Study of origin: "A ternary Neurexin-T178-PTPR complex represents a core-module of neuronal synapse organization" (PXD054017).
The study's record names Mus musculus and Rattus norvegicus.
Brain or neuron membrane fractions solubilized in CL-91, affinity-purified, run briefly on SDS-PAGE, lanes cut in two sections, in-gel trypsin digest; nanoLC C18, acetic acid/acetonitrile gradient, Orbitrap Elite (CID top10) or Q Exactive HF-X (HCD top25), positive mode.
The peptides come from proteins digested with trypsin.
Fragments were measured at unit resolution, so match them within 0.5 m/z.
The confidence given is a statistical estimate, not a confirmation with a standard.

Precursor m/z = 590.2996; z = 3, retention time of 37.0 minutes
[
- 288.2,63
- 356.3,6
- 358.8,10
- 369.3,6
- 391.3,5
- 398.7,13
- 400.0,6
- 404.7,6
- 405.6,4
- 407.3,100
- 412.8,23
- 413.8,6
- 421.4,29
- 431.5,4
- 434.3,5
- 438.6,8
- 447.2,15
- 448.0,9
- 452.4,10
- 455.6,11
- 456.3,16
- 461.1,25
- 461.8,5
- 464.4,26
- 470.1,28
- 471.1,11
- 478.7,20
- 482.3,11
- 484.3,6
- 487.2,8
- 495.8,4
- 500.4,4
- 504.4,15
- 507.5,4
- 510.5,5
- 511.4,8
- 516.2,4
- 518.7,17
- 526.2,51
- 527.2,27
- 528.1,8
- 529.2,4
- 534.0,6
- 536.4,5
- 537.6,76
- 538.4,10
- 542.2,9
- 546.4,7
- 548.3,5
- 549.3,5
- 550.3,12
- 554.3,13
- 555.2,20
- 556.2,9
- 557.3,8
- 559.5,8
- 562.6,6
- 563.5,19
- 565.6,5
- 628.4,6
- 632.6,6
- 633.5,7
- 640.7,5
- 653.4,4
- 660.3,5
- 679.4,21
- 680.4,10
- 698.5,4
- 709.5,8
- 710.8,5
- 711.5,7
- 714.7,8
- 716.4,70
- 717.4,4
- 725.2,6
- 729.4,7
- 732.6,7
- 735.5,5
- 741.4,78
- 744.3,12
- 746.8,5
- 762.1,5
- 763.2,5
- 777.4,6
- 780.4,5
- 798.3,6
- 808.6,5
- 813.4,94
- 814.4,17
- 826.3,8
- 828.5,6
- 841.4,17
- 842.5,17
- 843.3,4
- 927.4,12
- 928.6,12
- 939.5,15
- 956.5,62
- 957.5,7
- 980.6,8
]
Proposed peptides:
1. K[+27.9949]RDEATLNPPDTDIR | tentative
2. [+27.9949]-KRDEATLNPPDTDIR | doubtful
3. KRDEAT[+27.9949]LNPPDTDIR | doubtful
Positional isomers that this scan does not fully resolve.
Observed mass: 1767.877 Da
Peaks accounted for (first sequence): 288.2 y2; 358.8 y6++; 407.3 y7++; 412.8 b7-H2O++; 464.4 y8++; 478.7 b8++; 504.4 y4; 628.4 b5; 716.4 y6; 717.4 y6 13C; 729.4 b6; 741.4 b13++; 813.4 y7; 814.4 y7 13C; 842.5 b7; 843.3 b7 13C; 927.4 y8; 956.5 b8; 957.5 b8 13C